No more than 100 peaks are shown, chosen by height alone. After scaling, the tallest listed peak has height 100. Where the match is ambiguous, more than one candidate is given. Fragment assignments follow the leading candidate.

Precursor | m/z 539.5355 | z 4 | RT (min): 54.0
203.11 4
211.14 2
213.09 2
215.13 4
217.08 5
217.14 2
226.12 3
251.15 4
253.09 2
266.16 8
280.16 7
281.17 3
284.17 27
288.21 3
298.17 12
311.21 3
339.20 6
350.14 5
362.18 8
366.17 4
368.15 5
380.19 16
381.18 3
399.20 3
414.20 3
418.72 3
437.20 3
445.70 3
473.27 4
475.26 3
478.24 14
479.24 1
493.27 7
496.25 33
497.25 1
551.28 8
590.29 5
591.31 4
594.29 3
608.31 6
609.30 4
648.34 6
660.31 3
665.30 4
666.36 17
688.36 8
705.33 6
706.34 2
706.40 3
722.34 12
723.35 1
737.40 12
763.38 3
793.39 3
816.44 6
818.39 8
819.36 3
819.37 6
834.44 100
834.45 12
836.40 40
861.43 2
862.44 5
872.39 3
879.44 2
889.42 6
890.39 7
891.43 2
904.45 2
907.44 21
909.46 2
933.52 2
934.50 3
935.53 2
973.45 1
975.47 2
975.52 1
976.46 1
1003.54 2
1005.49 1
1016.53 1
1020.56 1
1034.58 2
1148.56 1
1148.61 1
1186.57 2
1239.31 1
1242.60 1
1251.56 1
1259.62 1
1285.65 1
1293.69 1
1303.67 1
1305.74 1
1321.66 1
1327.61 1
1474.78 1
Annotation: 284.17 (y2 +HK) | 399.20 (y3 +D) | 496.25 (y4 +P) | 666.36 (y6 +GL) | 737.40 (y7 +A) | 834.44 (y8 +P) | 933.52 (y9 +V) | 1034.58 (y10 +T) | 380.19 (b3 +ELH) | 493.27 (b4 +L) | 608.31 (b5 +D) | 722.34 (b6 +N) | 836.40 (b7 +N) | 907.44 (b8 +A) | 1321.66 (b12) | 381.18 (y3-H2O) | 478.24 (y4-H2O) | 648.34 (y6-H2O) | 816.44 (y8-H2O) | 1016.53 (y10-H2O) | 362.18 (b3-H2O) | 475.26 (b4-H2O) | 590.29 (b5-H2O) | 705.33 (b6-NH3) | 818.39 (b7-H2O) | 819.36 (b7-NH3) | 889.42 (b8-H2O) | 890.39 (b8-NH3) | 445.70 (b8-NH3²⁺) | 1303.67 (b12-H2O) | 879.44 (a8) | 1293.69 (a12) | 211.14 (internal LP) | 213.09 (internal PD) | 251.15 (internal LH) | 339.20 (internal PAGL) | 551.28 (internal PAGLPD) | 479.24 (y4-H2O+i) | 706.34 (b6-NH3+i) | 723.35 (b6+i)
Candidates, best first: {"ELHLDNNALTTVPAGLPDHK": "99%"}
Theoretical neutral mass: 2154.1069 Da; Precursor mass error: +2.8 ppm; Cleavages seen: 14 of 19; Residues the ladder does not order: E1-H3, L9-T10, G15-L16, H19-K20

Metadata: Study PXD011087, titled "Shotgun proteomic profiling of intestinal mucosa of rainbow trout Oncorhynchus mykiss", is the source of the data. Material from Oncorhynchus mykiss was analysed. Sample conditions: material: posterior intestinal mucosa; treatment: Yersinia ruckeri biotype 1 (CSF007-82) bath exposure; time: 3 days post exposure; extract: FASP tryptic digest. Cleavage enzyme: trypsin. The instrument in this experiment was TripleTOF 5600.